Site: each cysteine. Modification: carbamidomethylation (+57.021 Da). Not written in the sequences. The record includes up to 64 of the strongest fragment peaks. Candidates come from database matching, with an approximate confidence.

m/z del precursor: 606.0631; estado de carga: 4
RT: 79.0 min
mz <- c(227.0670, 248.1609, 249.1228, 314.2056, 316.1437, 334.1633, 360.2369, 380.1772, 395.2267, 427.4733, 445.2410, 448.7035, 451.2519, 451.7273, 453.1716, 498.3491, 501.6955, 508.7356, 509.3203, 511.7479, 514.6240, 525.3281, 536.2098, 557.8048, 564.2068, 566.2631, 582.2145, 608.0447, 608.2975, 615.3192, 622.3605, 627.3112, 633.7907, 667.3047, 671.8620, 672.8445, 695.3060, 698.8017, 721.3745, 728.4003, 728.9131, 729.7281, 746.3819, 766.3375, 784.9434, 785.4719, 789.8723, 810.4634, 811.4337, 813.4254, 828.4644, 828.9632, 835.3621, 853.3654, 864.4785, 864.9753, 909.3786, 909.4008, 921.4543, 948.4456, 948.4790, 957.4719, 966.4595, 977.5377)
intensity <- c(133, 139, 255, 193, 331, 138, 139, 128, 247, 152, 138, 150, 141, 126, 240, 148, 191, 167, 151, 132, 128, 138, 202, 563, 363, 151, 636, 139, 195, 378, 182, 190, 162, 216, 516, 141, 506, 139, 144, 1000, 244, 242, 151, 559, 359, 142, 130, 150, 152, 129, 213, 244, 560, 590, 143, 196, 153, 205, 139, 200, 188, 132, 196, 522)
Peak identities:
248.1609	y2
249.1228	FT internal
314.2056	SLL internal
395.2267	y3
453.1716	b4
557.8048	y10 2+
564.2068	b5-H2O
582.2145	b5
615.3192	y11 2+
622.3605	y5
667.3047	a6
671.8620	y12 2+
695.3060	b6
728.4003	y13 2+
766.3375	b7
784.9434	y14 2+
828.4644	y15 2+
828.9632	y15 2+ M+1
835.3621	b8-H2O
853.3654	b8
948.4456	b9-H2O
948.4790	b18-H2O 2+
957.4719	b18 2+
966.4595	b9
977.5377	y9
Peptide: EGHEEIASLLIDHGANLNLFTK
Match confidence: high
Formula: C107H169N29O35
Precursor error: -4.2 ppm
Matched intensity: 59%
Observed mass: 2420.223 Da

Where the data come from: Sample source (organism): Adineta vaga. Sample conditions: material: whole animal soluble protein extract. Enzyme: trypsin. Recorded on timsTOF Pro.